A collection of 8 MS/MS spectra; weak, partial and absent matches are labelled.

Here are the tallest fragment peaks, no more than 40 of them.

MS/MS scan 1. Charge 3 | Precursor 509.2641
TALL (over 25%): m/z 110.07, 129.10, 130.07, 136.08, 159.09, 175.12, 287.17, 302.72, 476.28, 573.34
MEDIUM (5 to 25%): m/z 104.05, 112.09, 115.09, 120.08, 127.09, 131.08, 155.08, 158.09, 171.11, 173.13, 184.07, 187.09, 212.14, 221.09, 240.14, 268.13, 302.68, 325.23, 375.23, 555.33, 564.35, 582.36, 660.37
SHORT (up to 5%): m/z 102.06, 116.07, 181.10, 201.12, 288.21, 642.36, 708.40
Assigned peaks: 175.12 is y1+ +R, 288.21 is y2+ +L, 375.23 is y3+ +S, 476.28 is y4+ +T, 573.34 is y5+ +P, 287.17 is y5++, 660.37 is y6+ +S, 158.09 is y1-NH3+, 555.33 is y5-H2O+, 642.36 is y6-H2O+, 212.14 is b2-H3PO4+, 582.36 is b6-H3PO4+, 171.11 is IG internal, 173.13 is SI-CO internal, 201.12 is SI internal, 112.09 is imm(R-NH3), 159.09 is imm(W)
Leading candidate: KT[+79.9663]SIGLWSPTSLR (0.45); alternatively KTS[+79.9663]IGLWSPTSLR (0.40); alternatively KTSIGLWS[+79.9663]PTSLR (0.10)
The peaks do not settle the modification site.

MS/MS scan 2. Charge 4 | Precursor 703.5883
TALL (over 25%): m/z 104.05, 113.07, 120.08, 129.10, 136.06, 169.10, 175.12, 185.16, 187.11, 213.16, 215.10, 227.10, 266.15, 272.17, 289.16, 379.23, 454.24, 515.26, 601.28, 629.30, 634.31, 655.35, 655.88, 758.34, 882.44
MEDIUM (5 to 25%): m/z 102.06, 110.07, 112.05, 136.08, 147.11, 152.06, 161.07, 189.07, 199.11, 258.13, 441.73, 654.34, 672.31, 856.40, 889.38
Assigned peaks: 175.12 is y1+ +R, 289.16 is y2+ +N, 515.26 is y4+ +PE, 258.13 is y4++, 629.30 is y5+ +N, 758.34 is y6+ +E, 889.38 is y7+ +M, 634.31 is y11++, 213.16 is b2+ +VL, 185.16 is a2+, 266.15 is PPA internal, 379.23 is PPAL internal, 102.06 is imm(E), 104.05 is imm(M)
Leading candidate: VLVANSGPVNVST[+79.9663]PEPPALMENPENR (0.45); alternatively VLVANSGPVNVS[+79.9663]TPEPPALMENPENR (0.25); alternatively VLVANS[+79.9663]GPVNVSTPEPPALMENPENR (0.20)
The peaks do not settle the modification site.

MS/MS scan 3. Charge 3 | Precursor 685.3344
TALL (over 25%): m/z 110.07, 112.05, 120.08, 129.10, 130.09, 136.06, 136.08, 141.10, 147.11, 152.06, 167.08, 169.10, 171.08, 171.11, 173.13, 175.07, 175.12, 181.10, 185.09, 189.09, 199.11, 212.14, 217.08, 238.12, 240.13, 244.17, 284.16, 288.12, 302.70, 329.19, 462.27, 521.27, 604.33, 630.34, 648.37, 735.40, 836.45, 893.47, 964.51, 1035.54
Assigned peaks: 175.12 is y1+ +R, 462.27 is y4+ +SLS, 648.37 is y6+ +SV, 735.40 is y7+ +S, 836.45 is y8+ +T, 893.47 is y9+ +G, 964.51 is y10+ +A, 1035.54 is y11+ +A, 189.09 is b2+ +TS, 171.08 is b2-H2O+, 284.16 is b3-H2O+
Leading candidate: TSLPSAPS[+79.9663]PTAAGTSSVSLSR (0.70); alternatively TSLPS[+79.9663]APSPTAAGTSSVSLSR (0.10); alternatively another sequence or form (0.20)
The peaks do not settle the modification site.

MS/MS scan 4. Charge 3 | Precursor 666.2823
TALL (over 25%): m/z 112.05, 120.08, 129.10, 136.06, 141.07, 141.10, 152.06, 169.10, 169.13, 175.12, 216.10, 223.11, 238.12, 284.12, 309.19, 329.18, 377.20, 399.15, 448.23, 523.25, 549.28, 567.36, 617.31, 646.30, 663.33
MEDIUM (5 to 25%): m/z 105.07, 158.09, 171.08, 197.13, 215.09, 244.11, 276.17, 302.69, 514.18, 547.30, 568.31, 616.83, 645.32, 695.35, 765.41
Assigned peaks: 175.12 is y1+ +R, 377.20 is y3+ +AM, 448.23 is y4+ +A, 549.28 is y5+ +T, 663.33 is y6+ +N, 158.09 is y1-NH3+, 645.32 is y6-H2O+, 646.30 is y6-NH3+, 141.07 is b2-H3PO4+, 238.12 is b3-H3PO4+, 523.25 is b6-H3PO4+, 284.12 is GEP internal, 329.18 is LNT internal, 399.15 is PADD internal, 514.18 is PADDD internal
Leading candidate: GT[+79.9663]PVGEPADDDSLNTAAMR (0.70); alternatively GTPVGEPADDDS[+79.9663]LNTAAMR (0.20)
The peaks do not settle the modification site.

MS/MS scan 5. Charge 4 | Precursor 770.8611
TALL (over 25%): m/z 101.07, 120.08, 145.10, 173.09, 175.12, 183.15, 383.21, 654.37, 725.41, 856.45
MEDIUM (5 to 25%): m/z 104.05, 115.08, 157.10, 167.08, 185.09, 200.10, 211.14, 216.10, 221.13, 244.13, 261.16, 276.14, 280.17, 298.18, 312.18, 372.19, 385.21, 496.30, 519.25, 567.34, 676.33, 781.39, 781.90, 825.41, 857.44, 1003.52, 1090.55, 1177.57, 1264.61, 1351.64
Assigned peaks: 175.12 is y1+ +R, 312.18 is y2+ +H, 383.21 is y3+ +A, 496.30 is y4+ +L, 567.34 is y5+ +A, 654.37 is y6+ +S, 725.41 is y7+ +A, 856.45 is y8+ +M, 1003.52 is y9+ +F, 1090.55 is y10+ +S, 1177.57 is y11+ +S, 1264.61 is y12+ +S, 1351.64 is y13+ +S, 676.33 is y13++, 781.39 is y15++ +PI, 173.09 is b2+ +TA, 244.13 is b3+ +A, 372.19 is b4+ +Q, 519.25 is b5+ +F, 145.10 is a2+, 157.10 is PS-CO internal, 167.08 is PS-H2O internal, 183.15 is PI-CO internal, 185.09 is PS internal, 200.10 is AQ internal, 211.14 is PI internal, 216.10 is QS internal, 276.14 is QF internal, 280.17 is SPI-H2O internal, 298.18 is SPI internal, 385.21 is SPIS internal, 101.07 is imm(Q), 104.05 is imm(M), 120.08 is imm(F)
Leading candidate: TAAQFSVS[+79.9663]PSTFQSPISSSSFMASALAHR (0.45); alternatively TAAQFSVSPSTFQS[+79.9663]PISSSSFMASALAHR (0.30); alternatively TAAQFS[+79.9663]VSPSTFQSPISSSSFMASALAHR (0.10); alternatively TAAQFSVSPS[+79.9663]TFQSPISSSSFMASALAHR (0.10)
The peaks do not settle the modification site.

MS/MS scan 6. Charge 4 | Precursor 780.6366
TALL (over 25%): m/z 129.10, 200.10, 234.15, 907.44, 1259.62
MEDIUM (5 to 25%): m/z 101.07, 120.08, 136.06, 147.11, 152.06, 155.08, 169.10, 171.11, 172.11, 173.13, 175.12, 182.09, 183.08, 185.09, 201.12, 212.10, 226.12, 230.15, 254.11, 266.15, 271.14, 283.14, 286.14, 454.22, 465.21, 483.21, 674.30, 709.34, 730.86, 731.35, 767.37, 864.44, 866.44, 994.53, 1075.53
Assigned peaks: 147.11 is y1+ +K, 234.15 is y2+ +S, 709.34 is y7+, 907.44 is y9+ +PT, 454.22 is y9++, 1075.53 is y11+ +PA, 1259.62 is y13+ +PS, 200.10 is b2+ +QA, 271.14 is b3+ +A, 129.10 is y1-H2O+, 182.09 is b2-H2O+, 183.08 is b2-NH3+, 254.11 is b3-NH3+, 483.21 is b5-NH3+, 767.37 is b8-H2O+, 866.44 is b9-H2O+, 994.53 is b10-H2O+, 101.07 is a1+, 172.11 is a2+, 169.10 is PA internal, 171.11 is VA internal, 173.13 is TV-CO internal, 185.09 is PS internal, 201.12 is TV internal, 230.15 is TK internal, 266.15 is PAP internal, 286.14 is VAD internal
Leading candidate: QAAQTVADVKS[+79.9663]PVQQTKPSPAPTSTTADSK (0.50); alternatively QAAQT[+79.9663]VADVKSPVQQTKPSPAPTSTTADSK (0.25); alternatively QAAQTVADVKSPVQQT[+79.9663]KPSPAPTSTTADSK (0.10); alternatively another sequence or form (0.15)
The peaks do not settle the modification site.

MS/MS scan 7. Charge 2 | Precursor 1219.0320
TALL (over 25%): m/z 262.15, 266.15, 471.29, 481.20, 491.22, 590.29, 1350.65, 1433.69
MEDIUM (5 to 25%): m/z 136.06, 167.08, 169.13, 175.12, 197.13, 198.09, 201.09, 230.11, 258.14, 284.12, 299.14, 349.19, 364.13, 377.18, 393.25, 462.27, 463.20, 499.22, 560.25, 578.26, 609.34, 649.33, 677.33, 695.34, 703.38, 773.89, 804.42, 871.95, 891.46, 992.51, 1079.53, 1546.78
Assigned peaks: 175.12 is y1+ +R, 262.15 is y2+ +S, 377.18 is y3+ +D, 491.22 is y4+ +N, 590.29 is y5+ +V, 703.38 is y6+ +L, 804.42 is y7+ +T, 891.46 is y8+ +S, 992.51 is y9+ +T, 1079.53 is y10+ +S, 1350.65 is y13+ +PSS, 201.09 is b2+ +EA, 1433.69 is y14-H3PO4+, 1546.78 is y15-H3PO4+, 773.89 is y15-H3PO4++, 871.95 is y17-H3PO4++, 284.12 is b3-H2O+, 499.22 is b5-H3PO4+, 695.34 is b7-H3PO4+, 169.13 is PV-CO internal, 197.13 is PV internal, 230.11 is TQ internal, 364.13 is S[+79.9663]PV internal
Leading candidate: EATQS[+79.9663]PVLT[+79.9663]PSSSTSTLVNDSR (0.85); alternatively EAT[+79.9663]QSPVLT[+79.9663]PSSSTSTLVNDSR (0.15)
The peaks do not settle the modification site.
Elemental formula: C93H159N27O45P2
Stretches of unproven order: E1-A2, T3-T9, P10-S12

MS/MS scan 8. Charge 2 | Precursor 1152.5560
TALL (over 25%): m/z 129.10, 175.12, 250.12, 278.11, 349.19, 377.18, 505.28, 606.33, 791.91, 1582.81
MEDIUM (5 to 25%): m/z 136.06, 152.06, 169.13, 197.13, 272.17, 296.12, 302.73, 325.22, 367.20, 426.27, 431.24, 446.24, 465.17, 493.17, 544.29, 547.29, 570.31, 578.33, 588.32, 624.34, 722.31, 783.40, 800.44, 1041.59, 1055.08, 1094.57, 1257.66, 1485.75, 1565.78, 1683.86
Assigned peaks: 175.12 is y1+ +R, 431.24 is y4+ +NAA, 800.44 is y7+ +QQL, 1041.59 is y9+ +QI, 1257.66 is y11+ +SE, 1485.75 is y13+ +PM, 1582.81 is y14+ +P, 791.91 is y14++, 1683.86 is y15+ +T, 493.17 is b4+, 722.31 is b6+ +KT, 1565.78 is y14-NH3+, 296.12 is b3-H3PO4+, 624.34 is b6-H3PO4+, 465.17 is a4+, 325.22 is PVK internal, 426.27 is PVKT internal
Leading candidate: [+42.0106]-S[+79.9663]SPVKTPPMSEQIQQLNAAR (0.75); alternatively [+42.0106]-SS[+79.9663]PVKTPPMSEQIQQLNAAR (0.25)
The peaks do not settle the modification site.

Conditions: The sample was sourced from Neurospora crassa. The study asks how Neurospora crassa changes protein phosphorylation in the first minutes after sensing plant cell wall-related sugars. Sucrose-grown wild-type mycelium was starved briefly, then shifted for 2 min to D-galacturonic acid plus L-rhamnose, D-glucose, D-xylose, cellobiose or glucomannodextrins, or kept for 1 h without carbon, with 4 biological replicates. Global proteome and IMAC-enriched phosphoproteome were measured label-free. The protease used was trypsin. Spectra were acquired on Q Exactive.